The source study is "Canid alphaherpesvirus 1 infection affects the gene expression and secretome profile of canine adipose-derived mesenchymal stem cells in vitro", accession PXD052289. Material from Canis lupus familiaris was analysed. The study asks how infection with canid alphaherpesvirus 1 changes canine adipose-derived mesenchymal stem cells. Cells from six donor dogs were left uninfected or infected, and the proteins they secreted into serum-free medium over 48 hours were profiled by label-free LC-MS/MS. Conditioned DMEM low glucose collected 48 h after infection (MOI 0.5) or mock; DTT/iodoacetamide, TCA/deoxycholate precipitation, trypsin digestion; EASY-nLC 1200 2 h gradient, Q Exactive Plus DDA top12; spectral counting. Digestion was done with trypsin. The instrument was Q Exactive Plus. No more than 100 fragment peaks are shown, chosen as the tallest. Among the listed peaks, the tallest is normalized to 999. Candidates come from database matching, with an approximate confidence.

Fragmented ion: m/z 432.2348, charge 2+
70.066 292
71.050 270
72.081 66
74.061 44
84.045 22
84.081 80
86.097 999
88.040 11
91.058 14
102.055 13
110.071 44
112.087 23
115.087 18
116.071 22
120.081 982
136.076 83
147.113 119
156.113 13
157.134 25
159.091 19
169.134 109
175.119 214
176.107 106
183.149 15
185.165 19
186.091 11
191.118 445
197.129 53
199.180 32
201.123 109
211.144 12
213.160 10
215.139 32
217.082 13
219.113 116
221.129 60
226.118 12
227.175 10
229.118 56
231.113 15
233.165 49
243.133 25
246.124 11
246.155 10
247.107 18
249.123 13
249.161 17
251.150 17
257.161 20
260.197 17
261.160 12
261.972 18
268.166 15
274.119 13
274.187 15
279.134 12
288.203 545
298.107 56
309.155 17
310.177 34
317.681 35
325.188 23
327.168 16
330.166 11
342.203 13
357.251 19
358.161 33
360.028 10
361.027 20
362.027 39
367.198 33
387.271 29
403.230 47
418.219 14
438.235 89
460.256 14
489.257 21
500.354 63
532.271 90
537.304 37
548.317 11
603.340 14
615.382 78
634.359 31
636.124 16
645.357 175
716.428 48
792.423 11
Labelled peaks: 175.119 = y1, 288.203 = y2, 403.230 = y3, 532.271 = y4, 645.357 = y5, 792.423 = y6, 219.113 = b2, 191.118 = a2, 201.123 = internal DI-CO, 215.139 = internal LE-CO, 229.118 = internal DI, 233.165 = internal FL-CO, 243.133 = internal LE, 261.160 = internal FL, 358.161 = internal LED, 84.045 = immonium E-H2O, 86.097 = immonium L/I, 88.040 = immonium D, 102.055 = immonium E, 112.087 = immonium R-NH3, 120.081 = immonium F
Peptide: AFLEDIR
Confidence: 0.99
Formula: C39H62N10O12
Monoisotopic mass: 862.4549 Da
Intensity explained: 61%
Bonds covered: 6 of 6
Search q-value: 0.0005
Protein match: 6-phosphogluconate dehydrogenase, decarboxylating (PGD, A0A8C0NZ22)
Protein positions: 318-324
Organism: Canis lupus
Stretches of unproven order: none